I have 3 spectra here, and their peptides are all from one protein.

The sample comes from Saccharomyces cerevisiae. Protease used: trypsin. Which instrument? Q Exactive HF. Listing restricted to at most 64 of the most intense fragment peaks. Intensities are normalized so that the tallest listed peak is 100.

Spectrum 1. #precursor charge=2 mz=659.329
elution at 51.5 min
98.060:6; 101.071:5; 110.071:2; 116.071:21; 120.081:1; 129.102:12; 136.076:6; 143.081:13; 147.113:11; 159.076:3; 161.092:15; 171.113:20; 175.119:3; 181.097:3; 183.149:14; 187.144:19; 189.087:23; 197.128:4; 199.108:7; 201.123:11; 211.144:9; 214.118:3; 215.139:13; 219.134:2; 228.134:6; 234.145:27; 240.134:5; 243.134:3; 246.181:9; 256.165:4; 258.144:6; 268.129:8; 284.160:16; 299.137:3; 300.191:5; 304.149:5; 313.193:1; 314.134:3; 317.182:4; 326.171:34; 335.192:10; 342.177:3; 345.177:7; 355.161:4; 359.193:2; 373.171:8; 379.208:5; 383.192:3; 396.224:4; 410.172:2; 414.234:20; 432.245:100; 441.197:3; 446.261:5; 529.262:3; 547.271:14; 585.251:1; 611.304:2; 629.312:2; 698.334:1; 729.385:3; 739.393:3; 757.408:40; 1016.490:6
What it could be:
- STLGSDPLDPTSK [very high]
Ions assigned: 147.113 is y1 +K; 234.145 is y2 +S; 335.192 is y3 +T; 432.245 is y4 +P; 547.271 is y5 +D; 757.408 is y7 +PL; 379.208 is y7++; 1016.490 is y10 +GSD; 189.087 is b2 +ST; 359.193 is b4 +LG; 129.102 is y1-H2O; 317.182 is y3-H2O; 414.234 is y4-H2O; 529.262 is y5-H2O; 739.393 is y7-H2O; 284.160 is b3-H2O; 161.092 is a2; 171.113 is internal LG; 181.097 is internal PT-H2O; 183.149 is internal PL-CO; 187.144 is internal TL-CO; 197.128 is internal TL-H2O; 199.108 is internal PT; 211.144 is internal PL; 215.139 is internal TL; 240.134 is internal LGS-H2O; 258.144 is internal LGS; 314.134 is internal DPT; 326.171 is internal DPL; 373.171 is internal LGSD; 441.197 is internal DPLD; 611.304 is internal PLDPTS

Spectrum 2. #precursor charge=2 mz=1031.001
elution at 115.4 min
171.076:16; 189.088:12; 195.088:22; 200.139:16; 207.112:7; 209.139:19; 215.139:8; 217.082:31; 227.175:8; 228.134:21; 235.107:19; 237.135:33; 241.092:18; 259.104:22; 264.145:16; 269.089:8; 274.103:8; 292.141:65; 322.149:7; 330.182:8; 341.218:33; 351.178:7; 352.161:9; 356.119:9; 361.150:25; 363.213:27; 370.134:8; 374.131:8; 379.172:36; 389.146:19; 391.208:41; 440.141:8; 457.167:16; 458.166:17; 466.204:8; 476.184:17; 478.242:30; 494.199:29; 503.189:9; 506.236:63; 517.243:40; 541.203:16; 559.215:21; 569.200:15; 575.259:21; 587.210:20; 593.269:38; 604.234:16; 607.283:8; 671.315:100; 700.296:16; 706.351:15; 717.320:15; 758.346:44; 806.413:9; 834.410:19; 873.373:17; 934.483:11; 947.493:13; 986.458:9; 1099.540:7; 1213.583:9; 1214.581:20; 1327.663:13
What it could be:
- TDGNSFLINLIDSPGHVDF [very high]
Ions assigned: 517.243 is y4; 671.315 is y6 +PG; 758.346 is y7 +S; 873.373 is y8 +D; 986.458 is y9 +I; 1099.540 is y10 +L; 1213.583 is y11 +N; 217.082 is b2 +TD; 274.103 is b3 +G; 370.134 is b4-H2O; 457.167 is b5-H2O; 604.234 is b6-H2O; 717.320 is b7-H2O; 189.088 is a2; 241.092 is internal GNS-H2O; 259.104 is internal GNS; 292.141 is internal PGH; 341.218 is internal LIN; 352.161 is internal HVD; 374.131 is internal DGNS; 379.172 is internal SPGH; 391.208 is internal PGHV; 506.236 is internal PGHVD

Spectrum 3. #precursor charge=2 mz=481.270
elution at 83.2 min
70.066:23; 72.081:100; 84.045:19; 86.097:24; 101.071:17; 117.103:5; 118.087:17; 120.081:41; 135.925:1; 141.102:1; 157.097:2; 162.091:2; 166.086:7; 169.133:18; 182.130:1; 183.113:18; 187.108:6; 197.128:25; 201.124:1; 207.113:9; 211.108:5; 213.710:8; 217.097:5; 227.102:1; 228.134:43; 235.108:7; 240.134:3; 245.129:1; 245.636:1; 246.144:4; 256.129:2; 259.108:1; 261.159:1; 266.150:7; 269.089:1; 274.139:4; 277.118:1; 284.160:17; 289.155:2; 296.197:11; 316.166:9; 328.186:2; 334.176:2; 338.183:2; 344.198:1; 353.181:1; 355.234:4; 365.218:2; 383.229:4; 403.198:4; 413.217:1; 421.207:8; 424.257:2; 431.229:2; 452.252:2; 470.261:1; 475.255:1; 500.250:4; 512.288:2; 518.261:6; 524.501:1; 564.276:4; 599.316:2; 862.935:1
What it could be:
- FSVSPVVQV [very high]
Ions assigned: 118.087 is y1 +V; 246.144 is y2 +Q; 235.108 is b2 +FS; 334.176 is b3 +V; 421.207 is b4 +S; 518.261 is b5 +P; 228.134 is y2-H2O; 328.186 is y3-NH3; 217.097 is b2-H2O; 316.166 is b3-H2O; 403.198 is b4-H2O; 500.250 is b5-H2O; 599.316 is b6-H2O; 207.113 is a2; 169.133 is internal PV-CO; 187.108 is internal SV; 197.128 is internal PV; 256.129 is internal SVS-H2O; 266.150 is internal VSP-H2O; 274.139 is internal SVS; 284.160 is internal VSP; 296.197 is internal PVV; 383.229 is internal VSPV; 424.257 is internal PVVQ; 70.066 is immonium P; 72.081 is immonium V; 84.045 is immonium Q-NH3; 101.071 is immonium Q; 120.081 is immonium F

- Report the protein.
  Elongation factor 2 (EFT1, P32324).

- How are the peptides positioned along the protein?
  TDGNSFLINLIDSPGHVDF (93-111), FSVSPVVQV (483-491), STLGSDPLDPTSK (802-814).

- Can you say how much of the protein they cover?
  They cover 41 of 842 residues (5%).